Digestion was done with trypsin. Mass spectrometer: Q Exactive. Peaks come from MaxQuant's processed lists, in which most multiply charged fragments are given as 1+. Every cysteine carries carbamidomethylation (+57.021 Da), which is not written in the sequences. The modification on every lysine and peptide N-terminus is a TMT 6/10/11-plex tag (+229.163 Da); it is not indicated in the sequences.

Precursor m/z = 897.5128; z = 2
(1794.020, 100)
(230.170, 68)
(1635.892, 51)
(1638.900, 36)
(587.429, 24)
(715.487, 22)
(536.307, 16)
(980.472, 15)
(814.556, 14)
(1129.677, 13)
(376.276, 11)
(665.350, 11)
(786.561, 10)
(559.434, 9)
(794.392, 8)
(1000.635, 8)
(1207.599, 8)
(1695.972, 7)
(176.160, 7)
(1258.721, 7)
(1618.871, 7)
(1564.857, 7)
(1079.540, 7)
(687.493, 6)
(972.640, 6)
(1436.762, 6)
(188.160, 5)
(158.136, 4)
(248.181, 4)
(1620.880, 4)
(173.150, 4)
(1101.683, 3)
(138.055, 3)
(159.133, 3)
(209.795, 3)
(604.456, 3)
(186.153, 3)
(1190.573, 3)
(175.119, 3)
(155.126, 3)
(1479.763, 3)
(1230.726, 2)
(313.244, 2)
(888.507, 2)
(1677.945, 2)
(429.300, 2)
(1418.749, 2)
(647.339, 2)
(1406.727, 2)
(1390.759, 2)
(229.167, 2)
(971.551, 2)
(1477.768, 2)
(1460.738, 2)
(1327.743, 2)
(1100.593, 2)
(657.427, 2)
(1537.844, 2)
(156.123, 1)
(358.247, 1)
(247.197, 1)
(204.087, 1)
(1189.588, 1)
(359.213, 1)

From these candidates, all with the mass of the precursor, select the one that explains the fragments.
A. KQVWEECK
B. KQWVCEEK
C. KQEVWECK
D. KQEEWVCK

A, that is, KQVWEECK.

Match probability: 0.99
Fragment matches: 230.170 [tag ion]; 376.276 [y1]; 536.307 [y2]; 559.434 [a1]; 587.429 [b1]; 647.339 [y3-H2O]; 665.350 [y3]; 687.493 [a2]; 715.487 [b2]; 786.561 [a3]; 794.392 [y4]; 814.556 [b3]; 888.507 [precursor-H2O^2]; 972.640 [a4]; 980.472 [y5]; 1000.635 [b4]; 1079.540 [y6]; 1101.683 [a5]; 1129.677 [b5]; 1189.588 [y7-H2O]; 1190.573 [y7-NH3]; 1207.599 [y7]; 1230.726 [a6]; 1258.721 [b6]; 1390.759 [a7]; 1418.749 [b7]; 1794.020 [precursor]